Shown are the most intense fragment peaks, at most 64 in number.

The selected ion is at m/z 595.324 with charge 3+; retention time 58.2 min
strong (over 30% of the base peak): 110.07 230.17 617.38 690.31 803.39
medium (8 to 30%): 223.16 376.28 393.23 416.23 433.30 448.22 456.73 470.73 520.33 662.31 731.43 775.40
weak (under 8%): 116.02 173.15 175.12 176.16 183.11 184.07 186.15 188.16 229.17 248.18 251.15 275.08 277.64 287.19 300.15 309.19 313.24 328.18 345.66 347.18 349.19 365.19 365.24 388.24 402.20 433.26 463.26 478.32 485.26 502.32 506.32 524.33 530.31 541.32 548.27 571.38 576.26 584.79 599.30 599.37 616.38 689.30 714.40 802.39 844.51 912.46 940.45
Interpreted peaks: 376.28 [y1]; 433.30 [y2]; 520.33 [y3]; 617.38 [y4]; 309.19 [y4(2+)]; 731.43 [y5]; 844.51 [y6]; 287.19 [b1]; 416.23 [b2]; 576.26 [b3]; 690.31 [b4]; 803.39 [b5]; 940.45 [b6]; 470.73 [b6(2+)]; 502.32 [y3-H2O]; 599.37 [y4-H2O]; 714.40 [y5-NH3]; 388.24 [a2]; 548.27 [a3]; 662.31 [a4]; 775.40 [a5]; 912.46 [a6]; 223.16 [internal LH-CO]; 251.15 [internal LH]; 275.08 [internal C(+57.02)N]; 365.19 [internal NLH]; 110.07 [immonium H]; 230.17 [cleaved tag]
Assignment: (+229.16)-GEC(+57.02)NLHINPSGK(+229.16) (prob. 99%)
Mods: a TMT 6/10/11-plex tag on the N-terminus, carbamidomethylation on C3 and a TMT 6/10/11-plex tag on K12
Monoisotopic mass: 1782.9452 Da
Intensity explained: 79%
Backbone bonds with an ion: 11 of 11
Order not fixed by the main ion series: none

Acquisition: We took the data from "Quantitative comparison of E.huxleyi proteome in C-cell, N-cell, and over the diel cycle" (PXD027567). Source species: Emiliania huxleyi. The protease here was trypsin. Measured on Q Exactive HF (HCD).